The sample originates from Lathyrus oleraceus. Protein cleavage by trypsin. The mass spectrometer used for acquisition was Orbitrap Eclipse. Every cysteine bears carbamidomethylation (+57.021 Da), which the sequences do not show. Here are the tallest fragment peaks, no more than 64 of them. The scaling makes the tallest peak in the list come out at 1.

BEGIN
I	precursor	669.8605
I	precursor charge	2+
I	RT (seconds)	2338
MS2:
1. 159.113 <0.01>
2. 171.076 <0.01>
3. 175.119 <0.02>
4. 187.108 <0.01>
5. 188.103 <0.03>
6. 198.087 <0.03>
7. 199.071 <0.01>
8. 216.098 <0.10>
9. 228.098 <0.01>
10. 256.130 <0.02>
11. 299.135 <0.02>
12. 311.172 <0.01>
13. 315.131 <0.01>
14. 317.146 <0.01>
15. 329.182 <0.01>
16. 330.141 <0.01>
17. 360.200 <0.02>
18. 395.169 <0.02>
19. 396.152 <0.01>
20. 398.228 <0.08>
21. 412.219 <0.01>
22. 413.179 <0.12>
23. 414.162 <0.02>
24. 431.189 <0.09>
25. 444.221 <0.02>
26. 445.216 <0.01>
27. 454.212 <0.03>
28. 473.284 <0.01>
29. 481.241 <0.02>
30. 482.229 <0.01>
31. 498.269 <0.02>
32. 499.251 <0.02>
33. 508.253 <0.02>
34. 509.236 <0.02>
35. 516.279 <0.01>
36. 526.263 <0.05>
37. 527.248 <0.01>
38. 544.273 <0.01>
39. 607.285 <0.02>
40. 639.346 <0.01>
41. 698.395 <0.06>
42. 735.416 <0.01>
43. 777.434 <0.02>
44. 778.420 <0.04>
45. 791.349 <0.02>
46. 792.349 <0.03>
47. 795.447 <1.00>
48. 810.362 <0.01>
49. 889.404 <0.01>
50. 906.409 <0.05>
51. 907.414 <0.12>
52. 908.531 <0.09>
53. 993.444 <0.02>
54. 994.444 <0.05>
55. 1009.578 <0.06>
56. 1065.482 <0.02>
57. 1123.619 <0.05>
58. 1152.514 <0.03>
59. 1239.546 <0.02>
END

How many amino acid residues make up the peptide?
Its length is 12 residues.

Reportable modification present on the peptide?
No, none to report.

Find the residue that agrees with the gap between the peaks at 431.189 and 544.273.
The gap comes to 113.084. The residue that fits is leucine or isoleucine (L/I), residue mass 113.084.

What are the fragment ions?
175.12 -> y(1), 188.10 -> a(2), 198.09 -> b(2)-18, 199.07 -> b(2)-17, 216.10 -> b(2), 299.14 -> internal TNT-18, 311.17 -> internal NTL-18, 317.15 -> internal TNT, 329.18 -> internal NTL, 330.14 -> b(3), 360.20 -> y(3), 398.23 -> y(7)(2+), 413.18 -> b(4)-18, 414.16 -> b(4)-17, 431.19 -> b(4), 473.28 -> y(4), 516.28 -> a(5), 526.26 -> b(5)-18, 527.25 -> b(5)-17, 544.27 -> b(5), 698.40 -> y(6), 778.42 -> y(7)-17, 795.45 -> y(7), 908.53 -> y(8), 1009.58 -> y(9), 1123.62 -> y(10)

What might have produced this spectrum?
* NTNTLPPQLGQR: 99%

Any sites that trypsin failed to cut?
No site was missed.